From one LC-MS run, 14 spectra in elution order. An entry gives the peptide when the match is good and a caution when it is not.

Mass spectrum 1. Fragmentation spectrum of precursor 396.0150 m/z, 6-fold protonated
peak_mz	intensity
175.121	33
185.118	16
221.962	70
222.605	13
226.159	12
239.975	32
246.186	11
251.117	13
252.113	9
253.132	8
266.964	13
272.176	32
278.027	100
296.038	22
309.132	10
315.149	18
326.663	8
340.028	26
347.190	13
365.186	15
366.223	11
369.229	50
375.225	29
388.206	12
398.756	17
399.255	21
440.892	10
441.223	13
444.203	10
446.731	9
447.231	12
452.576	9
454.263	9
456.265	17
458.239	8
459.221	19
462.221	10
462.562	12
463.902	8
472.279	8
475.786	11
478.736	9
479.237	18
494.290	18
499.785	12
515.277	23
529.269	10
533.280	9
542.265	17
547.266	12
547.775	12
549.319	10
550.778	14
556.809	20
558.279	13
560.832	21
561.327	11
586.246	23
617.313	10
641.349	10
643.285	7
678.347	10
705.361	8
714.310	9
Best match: GGHGYGGAGDASSGFHGGHFVHM[+15.9949]R 0.90
PTMs: oxidation on M23
Monoisotopic mass: 2370.0097 Da
Explained intensity: 17%
Residues whose order the peaks leave open: G1-H3, Y5-G7, A8-G9, D10-S12, S13-F15, G17-H19, H22-M23
Assignments:
175.121  y1
252.113  b3
309.132  b4
365.186  y9+++
459.221  y3
462.221  y12+++
478.736  y8++
494.290  y4-CH4SO
547.266  y9++
558.279  y4
586.246  b7
705.361  y5
714.310  b9

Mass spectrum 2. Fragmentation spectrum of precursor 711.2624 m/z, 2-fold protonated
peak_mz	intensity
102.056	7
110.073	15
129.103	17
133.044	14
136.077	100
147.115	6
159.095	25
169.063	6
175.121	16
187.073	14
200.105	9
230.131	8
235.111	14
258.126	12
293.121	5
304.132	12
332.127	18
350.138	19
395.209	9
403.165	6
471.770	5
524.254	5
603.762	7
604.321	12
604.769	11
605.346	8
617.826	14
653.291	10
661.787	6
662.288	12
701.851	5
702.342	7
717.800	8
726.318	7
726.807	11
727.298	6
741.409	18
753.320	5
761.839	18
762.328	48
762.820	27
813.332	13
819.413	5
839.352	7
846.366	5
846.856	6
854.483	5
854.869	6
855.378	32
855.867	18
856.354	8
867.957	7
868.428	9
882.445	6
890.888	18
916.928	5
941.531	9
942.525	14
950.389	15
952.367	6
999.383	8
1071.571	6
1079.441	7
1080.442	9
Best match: DFC[+57.0215]C[+57.0215]EGC[+57.0215]GSAMK 0.60
Assignments:
102.056  imm. E
129.103  y1-H2O
133.044  imm. C(cam)
147.115  y1
235.111  a2
839.352  y8
999.383  y9

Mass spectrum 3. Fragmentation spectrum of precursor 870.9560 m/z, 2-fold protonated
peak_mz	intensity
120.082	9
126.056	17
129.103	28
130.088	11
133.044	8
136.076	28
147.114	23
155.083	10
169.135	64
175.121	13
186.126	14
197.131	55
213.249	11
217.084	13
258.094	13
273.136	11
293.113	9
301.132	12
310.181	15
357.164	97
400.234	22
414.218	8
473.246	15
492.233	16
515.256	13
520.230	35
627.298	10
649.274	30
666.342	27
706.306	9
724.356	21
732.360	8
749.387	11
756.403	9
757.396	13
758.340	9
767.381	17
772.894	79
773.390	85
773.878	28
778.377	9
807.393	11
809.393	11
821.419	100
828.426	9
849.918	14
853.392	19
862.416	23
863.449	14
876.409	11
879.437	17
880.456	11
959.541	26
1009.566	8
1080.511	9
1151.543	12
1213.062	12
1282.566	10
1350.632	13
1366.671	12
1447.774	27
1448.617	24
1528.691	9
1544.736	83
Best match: VPPPGFEHITPMQYK 0.99
PTMs: none
Monoisotopic mass: 1739.8705 Da
Explained intensity: 59%
Residues whose order the peaks leave open: G5-E7, P11-Q13
Assignments:
120.082  imm. F
129.103  y1-H2O
130.088  y1-NH3
136.076  imm. Y
147.114  y1
169.135  a2
197.131  b2
310.181  y2
357.164  int PMQ
520.230  int PMQY
666.342  y5
724.356  b7
767.381  y6
772.894  y13++
773.390  y13++ M+1
821.419  y14++
862.416  precursor-NH3++
863.449  y7-NH3
880.456  y7
1350.632  y11
1544.736  y13

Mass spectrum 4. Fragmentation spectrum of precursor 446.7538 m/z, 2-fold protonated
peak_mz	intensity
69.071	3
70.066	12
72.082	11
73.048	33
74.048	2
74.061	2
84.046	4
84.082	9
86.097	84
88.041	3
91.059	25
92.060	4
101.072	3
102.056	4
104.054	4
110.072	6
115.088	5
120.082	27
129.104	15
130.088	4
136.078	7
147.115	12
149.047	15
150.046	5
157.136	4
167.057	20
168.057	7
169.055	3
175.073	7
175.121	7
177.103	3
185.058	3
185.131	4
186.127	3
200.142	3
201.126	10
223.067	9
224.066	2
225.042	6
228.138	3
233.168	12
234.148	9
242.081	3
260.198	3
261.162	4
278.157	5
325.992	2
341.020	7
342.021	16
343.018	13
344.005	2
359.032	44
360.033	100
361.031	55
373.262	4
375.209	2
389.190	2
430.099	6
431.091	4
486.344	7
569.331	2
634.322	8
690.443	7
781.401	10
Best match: DSGFLVVR 0.35
Assignments:
72.082  imm. V
86.097  imm. L/I
88.041  a1
120.082  imm. F
175.073  a2
175.121  y1
185.058  b2-H2O
242.081  b3-H2O
373.262  y3
486.344  y4
690.443  y6

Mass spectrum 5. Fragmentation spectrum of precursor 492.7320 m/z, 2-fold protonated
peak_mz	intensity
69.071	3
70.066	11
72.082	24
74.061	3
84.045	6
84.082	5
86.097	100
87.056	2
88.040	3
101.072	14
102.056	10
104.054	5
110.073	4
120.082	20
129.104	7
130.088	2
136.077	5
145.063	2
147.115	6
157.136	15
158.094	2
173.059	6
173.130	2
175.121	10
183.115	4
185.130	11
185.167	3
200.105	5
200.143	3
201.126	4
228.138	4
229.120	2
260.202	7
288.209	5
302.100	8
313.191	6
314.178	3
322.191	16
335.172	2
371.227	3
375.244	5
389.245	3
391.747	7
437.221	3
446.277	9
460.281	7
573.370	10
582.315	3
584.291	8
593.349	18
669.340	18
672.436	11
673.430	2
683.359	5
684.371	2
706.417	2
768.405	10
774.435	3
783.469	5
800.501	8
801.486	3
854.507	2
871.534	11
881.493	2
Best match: DGEVFDFR 0.90
PTMs: none
Monoisotopic mass: 983.4349 Da
Explained intensity: 24%
Residues whose order the peaks leave open: D1-G2
Assignments:
72.082  imm. V
84.045  imm. E-H2O
88.040  a1
102.056  imm. E
120.082  imm. F
145.063  a2
158.094  y1-NH3
173.059  b2
175.121  y1
302.100  b3
322.191  y2
437.221  y3
584.291  y4
683.359  y5

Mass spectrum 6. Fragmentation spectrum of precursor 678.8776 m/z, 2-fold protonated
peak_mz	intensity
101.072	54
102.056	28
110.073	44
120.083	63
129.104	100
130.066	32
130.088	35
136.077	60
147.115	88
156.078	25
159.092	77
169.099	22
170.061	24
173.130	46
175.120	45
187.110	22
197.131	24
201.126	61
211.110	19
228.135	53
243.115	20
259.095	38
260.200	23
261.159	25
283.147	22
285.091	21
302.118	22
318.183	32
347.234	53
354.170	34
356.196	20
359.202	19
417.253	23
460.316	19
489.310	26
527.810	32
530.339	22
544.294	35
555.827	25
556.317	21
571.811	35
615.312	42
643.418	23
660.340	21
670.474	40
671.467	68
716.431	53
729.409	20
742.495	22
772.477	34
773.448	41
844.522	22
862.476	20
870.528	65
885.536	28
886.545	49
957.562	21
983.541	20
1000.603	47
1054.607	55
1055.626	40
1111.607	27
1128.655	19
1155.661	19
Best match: WDNAQVILVGNK 0.65; or WDNAQVLLVGNK 0.35
Assignments for the leading candidate:
101.072  imm. Q
129.104  y1-H2O
130.088  y1-NH3
147.115  y1
159.092  imm. W
261.159  y2
302.118  b2
318.183  y3
417.253  y4
530.339  y5
643.418  y6
742.495  y7
1055.626  y10

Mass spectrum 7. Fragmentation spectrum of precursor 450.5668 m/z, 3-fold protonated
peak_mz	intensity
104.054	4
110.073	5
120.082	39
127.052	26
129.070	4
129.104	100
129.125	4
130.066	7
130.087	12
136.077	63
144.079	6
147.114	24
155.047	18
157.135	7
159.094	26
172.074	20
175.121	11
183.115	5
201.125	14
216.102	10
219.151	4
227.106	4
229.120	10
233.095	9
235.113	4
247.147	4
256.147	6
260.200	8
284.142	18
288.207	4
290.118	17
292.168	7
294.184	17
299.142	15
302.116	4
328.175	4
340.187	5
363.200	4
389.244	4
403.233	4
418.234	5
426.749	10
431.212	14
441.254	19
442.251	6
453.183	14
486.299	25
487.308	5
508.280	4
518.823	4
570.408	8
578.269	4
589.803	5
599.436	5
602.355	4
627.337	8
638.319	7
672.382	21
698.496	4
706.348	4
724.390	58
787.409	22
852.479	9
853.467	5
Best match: GNYYKPWFFK 0.99
PTMs: none
Monoisotopic mass: 1348.6604 Da
Explained intensity: 59%
Residues whose order the peaks leave open: G1-N2
Assignments:
120.082  imm. F
129.104  y1-H2O
130.087  y1-NH3
136.077  imm. Y
144.079  a2
147.114  y1
155.047  b2-NH3
159.094  imm. W
172.074  b2
256.147  int PW-CO
284.142  int PW
292.168  int YK
294.184  y2
418.234  y6-NH3++
426.749  y6++
431.212  int PWF
441.254  y3
508.280  y7++
627.337  y4
638.319  y9-NH3++
724.390  y5
852.479  y6

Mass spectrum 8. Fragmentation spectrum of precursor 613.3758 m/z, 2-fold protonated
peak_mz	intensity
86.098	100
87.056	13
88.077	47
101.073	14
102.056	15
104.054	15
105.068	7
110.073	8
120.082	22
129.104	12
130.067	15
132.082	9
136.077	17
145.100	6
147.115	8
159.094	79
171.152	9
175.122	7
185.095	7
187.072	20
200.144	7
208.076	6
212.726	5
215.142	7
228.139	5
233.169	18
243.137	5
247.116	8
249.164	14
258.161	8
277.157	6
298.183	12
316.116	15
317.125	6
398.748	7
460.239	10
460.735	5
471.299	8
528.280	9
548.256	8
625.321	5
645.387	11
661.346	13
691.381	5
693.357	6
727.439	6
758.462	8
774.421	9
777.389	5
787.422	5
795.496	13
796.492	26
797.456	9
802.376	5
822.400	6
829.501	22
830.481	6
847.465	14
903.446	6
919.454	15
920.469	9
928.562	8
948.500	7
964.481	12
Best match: SPLVAIGQTLAR 0.85
PTMs: none
Monoisotopic mass: 1224.7190 Da
Explained intensity: 21%
Residues whose order the peaks leave open: S1-P2, I6-A11
Assignments:
86.098  imm. L/I
101.073  imm. Q
175.122  y1
185.095  b2
298.183  b3
758.462  y7
829.501  y8
928.562  y9

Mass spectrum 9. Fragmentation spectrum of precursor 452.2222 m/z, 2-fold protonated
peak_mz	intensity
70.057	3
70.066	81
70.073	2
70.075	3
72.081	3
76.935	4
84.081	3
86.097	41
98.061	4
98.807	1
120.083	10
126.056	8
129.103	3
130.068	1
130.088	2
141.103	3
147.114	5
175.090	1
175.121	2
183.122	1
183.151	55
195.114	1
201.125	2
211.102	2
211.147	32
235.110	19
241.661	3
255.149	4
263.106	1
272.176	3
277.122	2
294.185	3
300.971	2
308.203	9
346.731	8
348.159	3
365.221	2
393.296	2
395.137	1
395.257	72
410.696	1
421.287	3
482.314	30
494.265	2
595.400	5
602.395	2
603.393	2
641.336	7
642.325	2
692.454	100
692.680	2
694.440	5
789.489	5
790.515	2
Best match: DFFEAFK 0.80
Assignments:
84.081  imm. K-NH3
120.083  imm. F
129.103  y1-H2O
130.088  y1-NH3
147.114  y1
235.110  a2
263.106  b2
294.185  y2
365.221  y3
494.265  y4
641.336  y5

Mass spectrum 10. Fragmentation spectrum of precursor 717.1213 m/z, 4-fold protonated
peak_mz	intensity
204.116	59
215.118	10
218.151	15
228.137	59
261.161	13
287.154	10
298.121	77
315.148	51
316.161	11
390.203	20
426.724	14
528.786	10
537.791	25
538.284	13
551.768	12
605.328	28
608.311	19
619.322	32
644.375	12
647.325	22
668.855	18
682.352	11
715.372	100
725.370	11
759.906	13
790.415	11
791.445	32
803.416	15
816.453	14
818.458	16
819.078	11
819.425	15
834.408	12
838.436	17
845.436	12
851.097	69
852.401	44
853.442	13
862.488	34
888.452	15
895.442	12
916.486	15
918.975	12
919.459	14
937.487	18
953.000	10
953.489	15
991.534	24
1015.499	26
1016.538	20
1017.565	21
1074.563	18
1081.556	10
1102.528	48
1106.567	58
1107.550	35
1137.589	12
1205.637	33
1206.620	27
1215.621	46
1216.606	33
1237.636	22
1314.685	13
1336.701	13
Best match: WQPPLSHN[+0.9840]GVLTGYVLSYHPLDEGGK 0.75
Assignments:
261.161  y3
287.154  a2
298.121  b2-NH3
315.148  b2
390.203  y4
426.724  y8++
551.768  y10++
608.311  y11++
647.325  int PPLSHN[+0.9840]
715.372  y7
851.097  y24+++
953.000  y18++
1015.499  y9
1102.528  y10
1215.621  y11
1314.685  y12

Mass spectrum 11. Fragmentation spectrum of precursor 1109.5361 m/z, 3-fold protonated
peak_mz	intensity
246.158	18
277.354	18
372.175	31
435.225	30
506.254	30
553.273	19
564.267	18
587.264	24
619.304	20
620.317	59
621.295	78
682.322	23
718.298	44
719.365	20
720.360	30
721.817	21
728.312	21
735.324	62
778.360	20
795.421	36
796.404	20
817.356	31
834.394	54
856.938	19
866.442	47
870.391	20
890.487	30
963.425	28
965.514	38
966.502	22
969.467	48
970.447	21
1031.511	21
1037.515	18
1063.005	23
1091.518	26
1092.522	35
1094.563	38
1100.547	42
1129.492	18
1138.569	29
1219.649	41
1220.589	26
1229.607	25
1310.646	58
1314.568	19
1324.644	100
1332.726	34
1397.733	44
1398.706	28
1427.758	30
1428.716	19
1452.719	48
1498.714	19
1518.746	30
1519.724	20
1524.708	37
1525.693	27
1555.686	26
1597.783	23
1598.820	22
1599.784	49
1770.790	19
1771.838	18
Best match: HLSDSVC[+57.0215]AVC[+57.0215]GQQIFVDVSEEGIIENTYR picked at isotope +1 0.90
PTMs: carbamidomethylation on C7 and carbamidomethylation on C10
Monoisotopic mass: 3324.5391 Da
Explained intensity: 26%
Residues whose order the peaks leave open: H1-A8, G11-Q12, F15-V16, D17-V18, S19-E20, G22-I23, N26-R29
Assignments:
553.273  y4
621.295  b6-H2O
682.322  y5
721.817  b13++
778.360  b14++
795.421  y6
870.391  b8
890.487  y7-H2O
965.514  y8
969.467  b9
1094.563  y9
1129.492  b10
1310.646  y11
1314.568  b12
1524.708  y13
1555.686  b14

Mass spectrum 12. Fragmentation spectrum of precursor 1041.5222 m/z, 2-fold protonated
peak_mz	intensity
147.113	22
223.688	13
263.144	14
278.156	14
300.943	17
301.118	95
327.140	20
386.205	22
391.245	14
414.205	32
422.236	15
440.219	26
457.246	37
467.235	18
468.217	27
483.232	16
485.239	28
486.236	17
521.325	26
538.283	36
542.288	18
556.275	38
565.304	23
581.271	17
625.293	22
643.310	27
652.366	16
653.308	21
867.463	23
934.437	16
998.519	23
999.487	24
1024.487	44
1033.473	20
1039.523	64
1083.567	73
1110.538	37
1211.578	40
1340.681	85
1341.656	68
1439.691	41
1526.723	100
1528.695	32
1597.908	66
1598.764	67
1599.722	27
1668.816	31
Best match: N[+0.9840]GQLAASVETAGDSELFLMK 0.95
PTMs: deamidation on N1
Monoisotopic mass: 2080.9987 Da
Explained intensity: 45%
Residues whose order the peaks leave open: N1-Q3, V8-E9, G12-D13, S14-F17
Assignments:
147.113  y1
278.156  y2
301.118  b3
386.205  a4
391.245  y3
414.205  b4
457.246  a5
468.217  b5-NH3
485.239  b5
556.275  b6
625.293  b7-H2O
643.310  b7
867.463  y7
1039.523  y9
1110.538  y10
1211.578  y11
1439.691  y13
1526.723  y14
1668.816  y16

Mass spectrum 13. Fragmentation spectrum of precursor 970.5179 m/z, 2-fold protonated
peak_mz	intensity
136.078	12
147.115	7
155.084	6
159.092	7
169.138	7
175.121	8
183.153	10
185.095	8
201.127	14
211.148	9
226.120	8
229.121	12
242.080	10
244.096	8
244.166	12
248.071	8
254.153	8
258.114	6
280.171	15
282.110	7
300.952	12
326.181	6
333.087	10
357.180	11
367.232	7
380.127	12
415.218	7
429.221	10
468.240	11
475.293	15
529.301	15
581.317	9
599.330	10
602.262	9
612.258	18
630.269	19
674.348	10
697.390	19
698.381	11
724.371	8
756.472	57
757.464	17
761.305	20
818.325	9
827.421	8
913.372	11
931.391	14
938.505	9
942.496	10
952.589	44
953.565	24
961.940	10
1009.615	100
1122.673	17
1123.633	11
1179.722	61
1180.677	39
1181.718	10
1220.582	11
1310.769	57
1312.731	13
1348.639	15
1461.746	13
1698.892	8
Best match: GC[+57.0215]DPSIMGIGPVPAISGALK 0.90
PTMs: carbamidomethylation on C2
Monoisotopic mass: 1938.9907 Da
Explained intensity: 47%
Residues whose order the peaks leave open: G1-D3, P4-I6, P11-V12, P13-I15, S16-L19
Assignments:
147.115  y1
155.084  int GP
185.095  int PS
201.127  int SI
254.153  int GPV
333.087  b3
429.221  int PSIM
475.293  y5
599.330  int PSIMGI
612.258  b6-H2O
630.269  b6
756.472  y8
761.305  b7
818.325  b8
952.589  y10
1009.615  y11
1179.722  y13
1310.769  y14

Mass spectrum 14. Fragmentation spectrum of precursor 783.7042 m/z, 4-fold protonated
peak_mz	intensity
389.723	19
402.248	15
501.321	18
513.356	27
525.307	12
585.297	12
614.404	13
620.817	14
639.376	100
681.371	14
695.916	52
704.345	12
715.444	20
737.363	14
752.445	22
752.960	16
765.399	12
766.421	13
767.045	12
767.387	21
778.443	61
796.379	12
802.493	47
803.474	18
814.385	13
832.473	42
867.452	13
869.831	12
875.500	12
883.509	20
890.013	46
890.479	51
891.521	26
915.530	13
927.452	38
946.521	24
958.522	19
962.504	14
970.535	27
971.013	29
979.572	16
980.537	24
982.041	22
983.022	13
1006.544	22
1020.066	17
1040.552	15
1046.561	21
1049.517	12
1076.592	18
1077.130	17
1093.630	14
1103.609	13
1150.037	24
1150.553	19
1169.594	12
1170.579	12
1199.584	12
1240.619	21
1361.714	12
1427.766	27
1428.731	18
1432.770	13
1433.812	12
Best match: PSLLNPTGSILVSSPLKPNPLDLPQLQHR 0.90
PTMs: none
Monoisotopic mass: 3130.7503 Da
Explained intensity: 24%
Residues whose order the peaks leave open: P1-N5, P6-S9, P15-K17, P18-L21, Q25-R29
Assignments:
389.723  y6++
525.307  b5
681.371  y5
778.443  y6
867.452  b9
869.831  y24+++
883.509  y15++
891.521  y7
970.535  y17++
980.537  b10
1006.544  y8
1020.066  y18++
1076.592  b11-NH3
1093.630  b11
1427.766  y12

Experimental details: Sample: Homo sapiens. The protease here was trypsin. Mass spectrometer: Q Exactive. Fragmentation method: HCD.